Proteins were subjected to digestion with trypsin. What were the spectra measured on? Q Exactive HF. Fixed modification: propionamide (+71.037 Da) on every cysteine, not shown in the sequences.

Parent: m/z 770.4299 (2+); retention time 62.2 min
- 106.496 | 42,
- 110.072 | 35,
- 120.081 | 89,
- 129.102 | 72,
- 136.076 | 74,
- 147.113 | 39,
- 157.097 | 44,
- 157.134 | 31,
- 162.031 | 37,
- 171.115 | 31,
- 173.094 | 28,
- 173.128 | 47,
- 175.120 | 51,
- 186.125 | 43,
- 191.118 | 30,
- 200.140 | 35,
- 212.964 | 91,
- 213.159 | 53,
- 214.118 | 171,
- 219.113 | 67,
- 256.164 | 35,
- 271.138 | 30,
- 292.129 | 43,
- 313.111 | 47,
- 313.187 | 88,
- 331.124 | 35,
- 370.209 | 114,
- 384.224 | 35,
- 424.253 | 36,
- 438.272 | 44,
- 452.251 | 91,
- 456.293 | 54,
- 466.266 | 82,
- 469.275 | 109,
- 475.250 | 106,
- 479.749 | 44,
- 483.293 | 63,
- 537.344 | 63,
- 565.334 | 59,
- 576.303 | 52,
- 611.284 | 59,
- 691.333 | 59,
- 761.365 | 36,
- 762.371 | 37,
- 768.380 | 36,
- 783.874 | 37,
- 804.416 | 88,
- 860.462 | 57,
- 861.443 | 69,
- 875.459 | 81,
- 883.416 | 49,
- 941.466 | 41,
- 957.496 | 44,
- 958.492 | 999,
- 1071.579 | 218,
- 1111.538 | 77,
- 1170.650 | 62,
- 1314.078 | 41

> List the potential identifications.
GVVNVLPGSGSLVGQ[Deamidated]R
ID confidence: 90%

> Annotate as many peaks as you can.
175.120 [y(1)] | 804.416 [y(8)] | 861.443 [y(9)] | 958.492 [y(10)] | 479.749 [y(10)++] | 1071.579 [y(11)] | 1170.650 [y(12)] | 157.097 [b(2)] | 256.164 [b(3)] | 370.209 [b(4)] | 469.275 [b(5)] | 941.466 [y(10)-NH3] | 452.251 [b(5)-NH3] | 565.334 [b(6)-NH3] | 129.102 [a(2)] | 186.125 [int. VN-CO] | 213.159 [int. VL] | 214.118 [int. VN] | 313.187 [int. VVN] | 424.253 [int. NVLP]